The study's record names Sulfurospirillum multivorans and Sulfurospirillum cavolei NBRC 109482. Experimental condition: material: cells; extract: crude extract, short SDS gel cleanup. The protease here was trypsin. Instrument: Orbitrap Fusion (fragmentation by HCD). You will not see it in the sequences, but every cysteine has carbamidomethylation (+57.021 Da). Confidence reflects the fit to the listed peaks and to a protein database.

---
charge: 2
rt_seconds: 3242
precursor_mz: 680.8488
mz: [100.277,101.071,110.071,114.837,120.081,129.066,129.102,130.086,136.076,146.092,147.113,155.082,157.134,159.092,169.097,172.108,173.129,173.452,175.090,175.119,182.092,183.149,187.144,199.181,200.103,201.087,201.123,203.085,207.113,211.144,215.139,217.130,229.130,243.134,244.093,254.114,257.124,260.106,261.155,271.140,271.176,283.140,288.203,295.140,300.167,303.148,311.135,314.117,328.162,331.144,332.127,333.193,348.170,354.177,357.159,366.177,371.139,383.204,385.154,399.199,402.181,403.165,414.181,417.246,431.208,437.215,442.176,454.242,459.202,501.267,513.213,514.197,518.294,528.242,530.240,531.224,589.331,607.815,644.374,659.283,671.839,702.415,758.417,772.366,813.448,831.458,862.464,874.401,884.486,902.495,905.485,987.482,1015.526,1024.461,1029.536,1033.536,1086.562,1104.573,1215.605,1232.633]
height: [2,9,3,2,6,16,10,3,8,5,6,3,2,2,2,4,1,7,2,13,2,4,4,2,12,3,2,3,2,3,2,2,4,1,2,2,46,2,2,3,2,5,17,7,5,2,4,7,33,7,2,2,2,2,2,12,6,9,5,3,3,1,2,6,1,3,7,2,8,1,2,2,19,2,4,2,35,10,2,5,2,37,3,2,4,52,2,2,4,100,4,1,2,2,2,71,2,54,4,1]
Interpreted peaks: 101.07 [a2] | 129.07 [b2] | 172.11 [internal AQ-CO] | 175.09 [internal AM-CO] | 175.12 [y1] | 200.10 [internal AQ] | 201.09 [internal AE] | 203.09 [internal AM] | 215.14 [internal EI-CO] | 229.13 [a3] | 243.13 [internal EI] | 257.12 [b3] | 271.14 [internal AQA] | 271.18 [y2-NH3] | 288.20 [y2] | 300.17 [a4] | 311.14 [b4-NH3] | 314.12 [internal MAE-H2O] | 328.16 [b4] | 331.14 [internal QAM] | 332.13 [internal MAE] | 402.18 [internal AQAM] | 403.17 [internal AMAE] | 417.25 [y3] | 431.21 [a5] | 442.18 [b5-NH3] | 459.20 [b5] | 501.27 [y4-NH3] | 513.21 [b6-NH3] | 518.29 [y4] | 530.24 [b6] | 589.33 [y5] | 607.82 [y11-H2O^2] | 659.28 [b7] | 671.84 [prec-H2O^2] | 702.42 [y6] | 772.37 [b8] | 813.45 [y7-H2O] | 831.46 [y7] | 884.49 [y8-H2O] | 902.50 [y8] | 1015.53 [y9-H2O] | 1033.54 [y9] | 1086.56 [y10-H2O] | 1104.57 [y10] | 1215.61 [y11-NH3] | 1232.63 [y11]
Interpretation: GAQAMAEIATELR
Certainty: very high
Modifications: none
Mass error: +1.0 ppm
Bonds covered: 11 of 12
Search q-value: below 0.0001
Protein: Ribosome-binding ATPase YchF (ychF, A0AA86AMI7)
Protein positions: 157-169
Observed mass: 1359.683 Da